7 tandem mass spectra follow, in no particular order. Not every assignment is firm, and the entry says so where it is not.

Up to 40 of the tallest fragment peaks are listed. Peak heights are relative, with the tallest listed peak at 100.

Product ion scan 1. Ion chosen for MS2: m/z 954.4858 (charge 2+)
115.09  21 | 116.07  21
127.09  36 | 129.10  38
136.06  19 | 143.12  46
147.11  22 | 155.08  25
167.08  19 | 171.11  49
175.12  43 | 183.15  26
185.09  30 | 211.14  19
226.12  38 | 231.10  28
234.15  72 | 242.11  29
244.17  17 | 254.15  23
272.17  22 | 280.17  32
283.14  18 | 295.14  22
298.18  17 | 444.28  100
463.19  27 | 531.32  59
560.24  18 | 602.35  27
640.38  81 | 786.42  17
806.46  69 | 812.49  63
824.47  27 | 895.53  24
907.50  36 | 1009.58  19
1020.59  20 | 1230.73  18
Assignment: AVTEGTQLNT[Phospho]PLASPLSK selected as M+1
Probability correct: 0.95
Calculated mass: 1905.9449 Da
Labelled peaks:
115.09  21 [?] | 116.07  21 [?]
127.09  36 [?] | 129.10  38 [y1-H2O]
136.06  19 [?] | 143.12  46 [a2]
147.11  22 [y1] | 155.08  25 [?]
167.08  19 [internal SP-H2O] | 171.11  49 [b2]
175.12  43 [?] | 183.15  26 [internal PL-CO]
185.09  30 [internal SP] | 211.14  19 [internal PL]
226.12  38 [?] | 231.10  28 [internal TE]
234.15  72 [y2] | 242.11  29 [?]
244.17  17 [a3] | 254.15  23 [b3-H2O]
272.17  22 [?] | 280.17  32 [internal SPL-H2O]
283.14  18 [?] | 295.14  22 [?]
298.18  17 [internal SPL] | 444.28  100 [y4]
463.19  27 [internal T[Phospho]PLA] | 531.32  59 [y5]
560.24  18 [?] | 602.35  27 [y6]
640.38  81 [?] | 786.42  17 [?]
806.46  69 [?] | 812.49  63 [y8]
824.47  27 [?] | 895.53  24 [y9-H3PO4]
907.50  36 [?] | 1009.58  19 [y10-H3PO4]
1020.59  20 [?] | 1230.73  18 [?]

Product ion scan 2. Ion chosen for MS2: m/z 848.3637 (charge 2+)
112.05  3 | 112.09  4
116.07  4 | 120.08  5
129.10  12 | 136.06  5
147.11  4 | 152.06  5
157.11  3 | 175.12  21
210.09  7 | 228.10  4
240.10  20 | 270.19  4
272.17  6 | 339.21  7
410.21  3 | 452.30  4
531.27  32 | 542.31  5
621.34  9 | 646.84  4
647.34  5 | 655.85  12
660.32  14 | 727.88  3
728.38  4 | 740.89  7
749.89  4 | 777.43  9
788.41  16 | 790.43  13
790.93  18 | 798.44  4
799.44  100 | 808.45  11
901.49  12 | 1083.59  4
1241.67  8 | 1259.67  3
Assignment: S[Phospho]TSSAS[Phospho]LLKEPAGMR selected as M+1
Probability correct: 0.50
Alternative assignments: STS[Phospho]SAS[Phospho]LLKEPAGMR selected as M+1 - 0.25; ST[Phospho]SSAS[Phospho]LLKEPAGMR selected as M+1 - 0.15
The fragments leave the site open.
Labelled peaks under the best match:
112.05  3 [?] | 112.09  4 [Imm-R-NH3]
116.07  4 [?] | 120.08  5 [?]
129.10  12 [?] | 136.06  5 [?]
147.11  4 [?] | 152.06  5 [?]
157.11  3 [y1-H2O] | 175.12  21 [y1]
210.09  7 [?] | 228.10  4 [?]
240.10  20 [?] | 270.19  4 [?]
272.17  6 [?] | 339.21  7 [?]
410.21  3 [?] | 452.30  4 [?]
531.27  32 [y5] | 542.31  5 [y10-H3PO4(2+)]
621.34  9 [y12-H3PO4(2+)] | 646.84  4 [?]
647.34  5 [?] | 655.85  12 [?]
660.32  14 [y6] | 727.88  3 [?]
728.38  4 [?] | 740.89  7 [?]
749.89  4 [?] | 777.43  9 [?]
788.41  16 [y7] | 790.43  13 [?]
790.93  18 [?] | 798.44  4 [?]
799.44  100 [?] | 808.45  11 [?]
901.49  12 [y8] | 1083.59  4 [y10-H3PO4]
1241.67  8 [y12-H3PO4] | 1259.67  3 [?]

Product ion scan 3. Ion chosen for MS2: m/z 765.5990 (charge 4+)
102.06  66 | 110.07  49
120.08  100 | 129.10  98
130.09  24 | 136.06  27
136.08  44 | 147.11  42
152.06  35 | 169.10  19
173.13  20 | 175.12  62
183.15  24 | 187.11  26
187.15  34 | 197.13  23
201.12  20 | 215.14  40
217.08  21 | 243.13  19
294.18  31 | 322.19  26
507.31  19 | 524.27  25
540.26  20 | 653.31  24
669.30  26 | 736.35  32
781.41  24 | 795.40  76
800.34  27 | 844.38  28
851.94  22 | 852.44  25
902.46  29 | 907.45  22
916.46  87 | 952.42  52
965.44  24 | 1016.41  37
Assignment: ERAQS[Phospho]LAGHRPSSTELEISEM[Oxidation]EAMFR selected as M+1
Probability correct: 0.35
Alternative assignments: ERAQS[Phospho]LAGHRPSSTELEISEMEAM[Oxidation]FR selected as M+1 - 0.30; ERAQSLAGHRPS[Phospho]STELEISEM[Oxidation]EAMFR selected as M+1 - 0.10; ERAQSLAGHRPSS[Phospho]TELEISEM[Oxidation]EAMFR selected as M+1 - 0.10
The fragments leave the site open.
Labelled peaks under the best match:
102.06  66 [a1] | 110.07  49 [Imm-H]
120.08  100 [Imm-F] | 129.10  98 [?]
130.09  24 [?] | 136.06  27 [?]
136.08  44 [?] | 147.11  42 [?]
152.06  35 [?] | 169.10  19 [?]
173.13  20 [internal IS-CO] | 175.12  62 [y1]
183.15  24 [?] | 187.11  26 [?]
187.15  34 [?] | 197.13  23 [?]
201.12  20 [internal IS] | 215.14  40 [internal EL-CO]
217.08  21 [internal SE] | 243.13  19 [internal EL]
294.18  31 [?] | 322.19  26 [y2]
507.31  19 [?] | 524.27  25 [y4]
540.26  20 [?] | 653.31  24 [y5]
669.30  26 [?] | 736.35  32 [y6-CH4SO]
781.41  24 [?] | 795.40  76 [?]
800.34  27 [y6] | 844.38  28 [b15(2+)]
851.94  22 [b16-H3PO4(2+)] | 852.44  25 [b16-H3PO4(2+) iso1]
902.46  29 [?] | 907.45  22 [?]
916.46  87 [b17-H3PO4(2+)] | 952.42  52 [y8-CH4SO]
965.44  24 [b17(2+)] | 1016.41  37 [y8]

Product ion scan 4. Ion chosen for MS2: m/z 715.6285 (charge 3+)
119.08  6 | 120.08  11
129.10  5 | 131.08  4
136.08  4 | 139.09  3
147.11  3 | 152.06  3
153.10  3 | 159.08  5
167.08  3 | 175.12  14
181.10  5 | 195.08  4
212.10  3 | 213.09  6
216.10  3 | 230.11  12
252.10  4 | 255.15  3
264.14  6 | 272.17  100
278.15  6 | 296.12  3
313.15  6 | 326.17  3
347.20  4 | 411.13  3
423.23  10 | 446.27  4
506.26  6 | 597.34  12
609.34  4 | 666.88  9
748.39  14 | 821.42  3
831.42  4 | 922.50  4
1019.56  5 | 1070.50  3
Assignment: SAASQEDNSGFMT[Phospho]EYVATR selected as M+1
Probability correct: 0.80
Alternative assignments: SAASQEDNS[Phospho]GFMTEYVATR selected as M+1 - 0.10
The fragments leave the site open.
Labelled peaks under the best match:
119.08  6 [?] | 120.08  11 [Imm-F]
129.10  5 [?] | 131.08  4 [a2]
136.08  4 [Imm-Y] | 139.09  3 [?]
147.11  3 [?] | 152.06  3 [?]
153.10  3 [?] | 159.08  5 [b2]
167.08  3 [?] | 175.12  14 [y1]
181.10  5 [?] | 195.08  4 [?]
212.10  3 [b3-H2O] | 213.09  6 [?]
216.10  3 [?] | 230.11  12 [b3]
252.10  4 [?] | 255.15  3 [?]
264.14  6 [?] | 272.17  100 [?]
278.15  6 [?] | 296.12  3 [?]
313.15  6 [?] | 326.17  3 [?]
347.20  4 [y3] | 411.13  3 [?]
423.23  10 [?] | 446.27  4 [y4]
506.26  6 [?] | 597.34  12 [?]
609.34  4 [y5] | 666.88  9 [?]
748.39  14 [?] | 821.42  3 [y7-H3PO4]
831.42  4 [?] | 922.50  4 [?]
1019.56  5 [?] | 1070.50  3 [?]

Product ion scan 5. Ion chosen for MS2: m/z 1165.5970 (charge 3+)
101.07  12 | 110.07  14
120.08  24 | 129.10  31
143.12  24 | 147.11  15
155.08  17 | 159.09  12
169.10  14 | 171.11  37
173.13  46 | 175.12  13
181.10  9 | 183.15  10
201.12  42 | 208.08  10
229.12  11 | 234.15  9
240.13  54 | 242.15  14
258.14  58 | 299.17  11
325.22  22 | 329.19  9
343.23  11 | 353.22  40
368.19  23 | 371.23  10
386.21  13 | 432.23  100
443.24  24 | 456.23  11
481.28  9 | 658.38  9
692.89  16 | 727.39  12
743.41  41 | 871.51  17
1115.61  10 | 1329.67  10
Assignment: GLSIQPPFNSLASSLVSEPSS[Phospho]PSFIKPTIPGMK selected as M+1
Probability correct: 0.70
Alternative assignments: GLSIQPPFNSLASSLVSEPSSPS[Phospho]FIKPTIPGMK selected as M+1 - 0.05; GLSIQPPFNSLASSLVSEPS[Phospho]SPSFIKPTIPGMK selected as M+1 - 0.05
The fragments leave the site open.
Labelled peaks under the best match:
101.07  12 [Imm-Q] | 110.07  14 [?]
120.08  24 [Imm-F] | 129.10  31 [y1-H2O]
143.12  24 [a2] | 147.11  15 [y1]
155.08  17 [internal PG] | 159.09  12 [?]
169.10  14 [?] | 171.11  37 [b2]
173.13  46 [internal LS-CO] | 175.12  13 [?]
181.10  9 [?] | 183.15  10 [?]
201.12  42 [internal LS] | 208.08  10 [?]
229.12  11 [?] | 234.15  9 [?]
240.13  54 [b3-H2O] | 242.15  14 [internal IQ]
258.14  58 [b3] | 299.17  11 [?]
325.22  22 [?] | 329.19  9 [?]
343.23  11 [a4] | 353.22  40 [b4-H2O]
368.19  23 [?] | 371.23  10 [b4]
386.21  13 [internal NSLA] | 432.23  100 [y4]
443.24  24 [?] | 456.23  11 [internal PPFN]
481.28  9 [b5-H2O] | 658.38  9 [y12(2+)]
692.89  16 [y13-H3PO4(2+)] | 727.39  12 [?]
743.41  41 [y7] | 871.51  17 [y8]
1115.61  10 [?] | 1329.67  10 [?]

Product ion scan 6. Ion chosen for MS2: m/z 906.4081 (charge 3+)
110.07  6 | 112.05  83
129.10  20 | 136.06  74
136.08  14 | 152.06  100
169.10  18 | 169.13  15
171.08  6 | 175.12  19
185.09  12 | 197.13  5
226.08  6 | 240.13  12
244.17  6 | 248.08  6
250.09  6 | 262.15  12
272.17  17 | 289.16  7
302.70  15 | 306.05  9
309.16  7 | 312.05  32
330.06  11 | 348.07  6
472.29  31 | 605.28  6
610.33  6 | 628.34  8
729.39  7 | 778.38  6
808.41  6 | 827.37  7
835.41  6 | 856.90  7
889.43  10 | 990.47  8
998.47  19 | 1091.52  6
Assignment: YGPGTTAHNVPAASTTTTC[Carbamidomethyl]TSS[Phospho]PISR selected as M+2
Probability correct: 0.75
Alternative assignments: YGPGTTAHNVPAASTTTTC[Carbamidomethyl]TS[Phospho]SPISR selected as M+2 - 0.15
The fragments leave the site open.
Labelled peaks under the best match:
110.07  6 [Imm-H] | 112.05  83 [?]
129.10  20 [?] | 136.06  74 [?]
136.08  14 [Imm-Y] | 152.06  100 [?]
169.10  18 [?] | 169.13  15 [?]
171.08  6 [?] | 175.12  19 [y1]
185.09  12 [?] | 197.13  5 [?]
226.08  6 [?] | 240.13  12 [internal PAA]
244.17  6 [?] | 248.08  6 [?]
250.09  6 [?] | 262.15  12 [y2]
272.17  17 [?] | 289.16  7 [?]
302.70  15 [?] | 306.05  9 [?]
309.16  7 [?] | 312.05  32 [?]
330.06  11 [?] | 348.07  6 [?]
472.29  31 [y4] | 605.28  6 [?]
610.33  6 [?] | 628.34  8 [y6-H3PO4]
729.39  7 [y7-H3PO4] | 778.38  6 [?]
808.41  6 [?] | 827.37  7 [y7]
835.41  6 [?] | 856.90  7 [?]
889.43  10 [y8-H3PO4] | 990.47  8 [y9-H3PO4]
998.47  19 [b10] | 1091.52  6 [y10-H3PO4]

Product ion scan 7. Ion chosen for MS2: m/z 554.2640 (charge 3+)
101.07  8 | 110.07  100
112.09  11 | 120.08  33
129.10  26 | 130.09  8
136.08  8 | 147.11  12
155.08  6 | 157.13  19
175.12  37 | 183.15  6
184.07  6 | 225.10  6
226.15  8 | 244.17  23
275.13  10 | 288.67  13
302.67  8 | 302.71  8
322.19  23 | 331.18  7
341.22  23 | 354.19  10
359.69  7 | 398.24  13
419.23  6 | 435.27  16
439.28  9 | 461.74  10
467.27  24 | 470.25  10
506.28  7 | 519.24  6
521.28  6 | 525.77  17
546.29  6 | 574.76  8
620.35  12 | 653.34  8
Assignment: ALHHS[Phospho]VSNNGQIFR selected as M+1
Probability correct: 0.25
Alternative assignments: ALHHSVS[Phospho]NNGQIFR selected as M+1 - 0.20
The fragments leave the site open.
Labelled peaks under the best match:
101.07  8 [Imm-Q] | 110.07  100 [Imm-H]
112.09  11 [Imm-R-NH3] | 120.08  33 [Imm-F]
129.10  26 [?] | 130.09  8 [?]
136.08  8 [?] | 147.11  12 [?]
155.08  6 [?] | 157.13  19 [a2]
175.12  37 [y1] | 183.15  6 [?]
184.07  6 [?] | 225.10  6 [?]
226.15  8 [?] | 244.17  23 [?]
275.13  10 [internal HH] | 288.67  13 [?]
302.67  8 [?] | 302.71  8 [?]
322.19  23 [b3] | 331.18  7 [?]
341.22  23 [?] | 354.19  10 [?]
359.69  7 [?] | 398.24  13 [?]
419.23  6 [?] | 435.27  16 [y3]
439.28  9 [?] | 461.74  10 [?]
467.27  24 [?] | 470.25  10 [?]
506.28  7 [?] | 519.24  6 [?]
521.28  6 [p-H3PO4(3+)] | 525.77  17 [?]
546.29  6 [?] | 574.76  8 [?]
620.35  12 [y5] | 653.34  8 [?]

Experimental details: The sample under study is from Neurospora crassa. Protein cleavage by trypsin. Instrument | Q Exactive.